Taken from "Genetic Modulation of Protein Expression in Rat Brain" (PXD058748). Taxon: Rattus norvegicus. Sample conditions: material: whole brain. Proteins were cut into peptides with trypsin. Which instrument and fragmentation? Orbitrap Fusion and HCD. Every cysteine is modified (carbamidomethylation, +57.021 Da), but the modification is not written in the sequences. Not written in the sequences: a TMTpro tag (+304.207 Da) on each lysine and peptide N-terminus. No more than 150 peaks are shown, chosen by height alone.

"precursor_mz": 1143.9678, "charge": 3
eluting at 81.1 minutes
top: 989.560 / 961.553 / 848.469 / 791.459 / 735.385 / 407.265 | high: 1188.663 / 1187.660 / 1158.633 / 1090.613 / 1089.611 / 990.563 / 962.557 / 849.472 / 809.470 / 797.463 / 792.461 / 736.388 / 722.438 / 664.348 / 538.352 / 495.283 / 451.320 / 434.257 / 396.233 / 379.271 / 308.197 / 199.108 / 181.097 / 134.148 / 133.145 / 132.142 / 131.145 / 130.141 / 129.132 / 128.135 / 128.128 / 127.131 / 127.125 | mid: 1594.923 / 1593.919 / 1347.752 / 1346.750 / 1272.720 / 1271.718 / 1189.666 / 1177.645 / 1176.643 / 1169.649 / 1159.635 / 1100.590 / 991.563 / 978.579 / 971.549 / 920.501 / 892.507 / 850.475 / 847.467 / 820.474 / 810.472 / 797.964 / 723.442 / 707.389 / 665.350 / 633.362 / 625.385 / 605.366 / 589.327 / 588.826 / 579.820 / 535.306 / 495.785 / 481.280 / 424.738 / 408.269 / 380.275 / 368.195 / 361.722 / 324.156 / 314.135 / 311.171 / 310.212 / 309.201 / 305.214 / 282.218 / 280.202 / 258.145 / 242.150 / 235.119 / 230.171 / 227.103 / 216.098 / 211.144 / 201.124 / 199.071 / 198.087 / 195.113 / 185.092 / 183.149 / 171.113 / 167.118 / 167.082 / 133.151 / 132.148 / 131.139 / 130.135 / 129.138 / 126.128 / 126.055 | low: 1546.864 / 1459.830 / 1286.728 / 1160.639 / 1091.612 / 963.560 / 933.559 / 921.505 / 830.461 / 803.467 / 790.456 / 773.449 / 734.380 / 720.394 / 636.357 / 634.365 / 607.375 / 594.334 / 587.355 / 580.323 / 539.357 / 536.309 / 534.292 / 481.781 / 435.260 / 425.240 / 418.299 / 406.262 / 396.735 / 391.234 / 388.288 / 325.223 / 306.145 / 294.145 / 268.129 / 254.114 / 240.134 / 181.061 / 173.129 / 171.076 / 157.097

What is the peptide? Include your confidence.
ETEALLQSIGISPEPPLVPTPM[Oxidation]SPSSK (99%)

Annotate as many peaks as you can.
ion	m/z
y1	451.32
y2	538.35
y3	625.39
y4	722.44
y4^2	361.72
y5	809.47
b1	434.26
b2	535.31
b3	664.35
b4	735.39
b5	848.47
b6	961.55
b7	1089.61
b8	1176.64
b10	1346.75
b11	1459.83
b12	1546.86
y3-18	607.38
y5-18	791.46
y5-18^2	396.23
y6-64	892.51
y7-64	989.56
y8-64	1090.61
y9-64	1187.66
y10-64	1286.73
y13-64	1593.92
b5-18	830.46
b8-18	1158.63
b9-18	1271.72
a1	406.26
a3	636.36
a4	707.39
a5	820.47
a6	933.56
int SP-28	157.10
int SP-18	167.08
int PP-28	167.12
int IG	171.11
int SI-28	173.13
int PT-18	181.10
int PL-28	183.15
int SP	185.09
int PP	195.11
int QS-18	198.09
int PT	199.11
int SI	201.12
int PL	211.14
int QS	216.10
int PE	227.10
int SIG-18	240.13
int LQ	242.15
int SIG	258.15
int PEP-18	306.15
int PPL	308.20
int PLV	310.21
int SPE	314.14
int PEP	324.16
int PPLV	407.27
int PEPPL	534.29
int PPLVPT	605.37
int PEPPLV	633.36
intact tag	305.21
reporter	126.13
reporter	127.13
reporter	127.13
reporter	128.13
reporter	128.14
reporter	129.13
reporter	129.14
reporter	130.14
reporter	130.14
reporter	131.14
reporter	131.15
reporter	132.14
reporter	132.15
reporter	133.15
reporter	133.15
reporter	134.15
int PPL isotope	309.20
y5-18^2 isotope	396.74
int PPLV isotope	408.27
b1 isotope	435.26
b2 isotope	536.31
y2 isotope	539.36
int PEPPLV isotope	634.37
b3 isotope	665.35
y4 isotope	723.44
b4 isotope	736.39
y5-18 isotope	792.46
y5 isotope	810.47
b5 isotope	849.47
b5 2nd isotope	850.48
b6 isotope	962.56
b6 2nd isotope	963.56
y7-64 isotope	990.56
y7-64 2nd isotope	991.56
y8-64 isotope	1091.61
b8-18 isotope	1159.64
b8-18 2nd isotope	1160.64
b8 isotope	1177.65
y9-64 isotope	1188.66
y9-64 2nd isotope	1189.67
b9-18 isotope	1272.72
b10 isotope	1347.75
y13-64 isotope	1594.92

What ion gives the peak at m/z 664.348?
The m/z 664.348 peak is b3, meaning the first 3 residues (ETE), charge 1+.

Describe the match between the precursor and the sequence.
Calculation gives m/z 1143.9609, hence an error of +6.0 ppm.